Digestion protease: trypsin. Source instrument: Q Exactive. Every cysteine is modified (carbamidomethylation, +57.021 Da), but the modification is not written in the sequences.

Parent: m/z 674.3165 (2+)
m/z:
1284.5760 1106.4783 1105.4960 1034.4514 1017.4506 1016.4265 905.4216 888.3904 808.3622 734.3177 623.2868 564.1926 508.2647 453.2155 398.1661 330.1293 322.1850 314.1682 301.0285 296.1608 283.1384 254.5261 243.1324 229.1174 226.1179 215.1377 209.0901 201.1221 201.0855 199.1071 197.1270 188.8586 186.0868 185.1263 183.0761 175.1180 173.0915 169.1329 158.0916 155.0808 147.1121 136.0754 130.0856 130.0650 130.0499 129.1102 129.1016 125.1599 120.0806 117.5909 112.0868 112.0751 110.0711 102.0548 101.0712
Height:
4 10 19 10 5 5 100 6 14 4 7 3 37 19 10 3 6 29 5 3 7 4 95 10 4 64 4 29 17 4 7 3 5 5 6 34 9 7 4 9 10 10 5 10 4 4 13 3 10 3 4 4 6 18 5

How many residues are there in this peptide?
The peptide is 11 residues long.

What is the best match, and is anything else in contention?
LEAEPGQDWFR
Conf.: confident, 99%

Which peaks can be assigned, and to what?
y7 at 905.42, b2 at 243.13, a2 at 215.14, y3 at 508.26, y1 at 175.12, b3 at 314.17, y9 at 1105.50, y7++ at 453.22, imm(E) at 102.05, int. EA at 201.09, y6 at 808.36, int. PGQD at 398.17, imm(F) at 120.08, y8 at 1034.45, int. PG at 155.08, int. EA-CO at 173.09, int. PGQ at 283.14, y4 at 623.29, y2 at 322.19, int. EA-H2O at 183.08, y7-NH3 at 888.39, int. GQ at 186.09, imm(Q) at 101.07, imm(R-NH3) at 112.09, y5-NH3 at 734.32, y1-NH3 at 158.09, int. EAE at 330.13, b3-H2O at 296.16